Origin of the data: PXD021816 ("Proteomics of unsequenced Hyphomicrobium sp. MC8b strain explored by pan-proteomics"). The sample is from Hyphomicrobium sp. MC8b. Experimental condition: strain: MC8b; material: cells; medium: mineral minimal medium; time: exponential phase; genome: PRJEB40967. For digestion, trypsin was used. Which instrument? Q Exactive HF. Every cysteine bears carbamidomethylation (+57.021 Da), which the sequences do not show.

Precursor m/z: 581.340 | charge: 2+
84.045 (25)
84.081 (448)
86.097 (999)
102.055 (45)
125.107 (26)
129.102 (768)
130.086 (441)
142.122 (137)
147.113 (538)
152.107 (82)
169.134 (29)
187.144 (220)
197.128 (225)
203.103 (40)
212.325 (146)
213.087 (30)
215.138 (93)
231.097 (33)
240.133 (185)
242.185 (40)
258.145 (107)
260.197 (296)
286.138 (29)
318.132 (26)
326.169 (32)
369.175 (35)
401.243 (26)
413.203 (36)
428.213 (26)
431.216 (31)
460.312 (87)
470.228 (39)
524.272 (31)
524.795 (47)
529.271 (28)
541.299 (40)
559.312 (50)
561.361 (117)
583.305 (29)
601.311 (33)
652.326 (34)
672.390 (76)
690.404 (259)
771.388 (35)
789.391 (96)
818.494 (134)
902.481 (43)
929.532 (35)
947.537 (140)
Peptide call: LTEKETSILK (confidence 99%)
Elemental formula: C51H92N12O18
Explained intensity: 87%
Cleavages seen: 9 of 9
Residues the ladder does not order: none
Annotation: 86.097 is immonium L/I | 129.102 is y(1)-18 | 147.113 is y(1) | 84.081 is immonium K-17 | 130.086 is y(1)-17 | 260.197 is y(2) | 690.404 is y(6) | 197.128 is b(2)-18 | 187.144 is a(2) | 240.133 is internal EK-18 | 947.537 is y(8) | 818.494 is y(7) | 561.361 is y(5) | 258.145 is internal EK | 789.391 is b(7) | 215.138 is b(2) | 460.312 is y(4) | 672.390 is y(6)-18 | 524.795 is y(9)^2 | 102.055 is immonium E | 902.481 is b(8) | 203.103 is internal TE-28 | 242.185 is y(2)-18 | 771.388 is b(7)-18 | 929.532 is y(8)-18 | 601.311 is b(5) | 231.097 is internal TE | 326.169 is b(3)-18 | 213.087 is internal TE-18 | 583.305 is b(5)-18 | 401.243 is y(7)-17^2 | 84.045 is immonium E-18